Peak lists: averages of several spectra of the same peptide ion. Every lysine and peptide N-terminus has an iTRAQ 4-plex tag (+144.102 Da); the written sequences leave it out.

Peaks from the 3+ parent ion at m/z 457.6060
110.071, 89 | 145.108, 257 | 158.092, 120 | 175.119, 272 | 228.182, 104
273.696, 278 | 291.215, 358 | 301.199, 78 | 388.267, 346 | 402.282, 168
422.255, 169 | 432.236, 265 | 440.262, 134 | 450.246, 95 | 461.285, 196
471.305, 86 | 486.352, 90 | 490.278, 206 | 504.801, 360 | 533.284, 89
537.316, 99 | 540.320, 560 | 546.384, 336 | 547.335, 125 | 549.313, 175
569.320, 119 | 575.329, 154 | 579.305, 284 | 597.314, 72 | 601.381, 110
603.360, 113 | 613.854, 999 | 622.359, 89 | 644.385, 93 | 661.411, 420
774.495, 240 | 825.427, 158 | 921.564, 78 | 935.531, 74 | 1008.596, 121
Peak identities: 175.12 y1 +R, 546.38 y3 +KV, 273.70 y3++, 661.41 y4 +D, 774.50 y5 +I, 921.56 y6 +F, 461.29 y6++, 1008.60 y7 +S, 504.80 y7++, 540.32 y8++ +A, 450.25 b3 +FAS, 597.31 b4 +F, 825.43 b6 +ID, 549.31 b7++ +K, 158.09 y1-NH3, 644.39 y4-NH3, 432.24 b3-H2O, 579.31 b4-H2O, 422.26 a3, 569.32 a4, 145.11 tag ion
Likeliest peptide: FASFIDKVR (0.99)
Modified residues: only the fixed ones
Formula: C59[13C]6H103N15[15N]2O15
Calculated mass: 1369.7962 Da
Share of listed intensity explained: 57%
Order not shown by the fragments: none

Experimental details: Sample source (organism): Plasmodium falciparum. MS/MS fragmentation: HCD.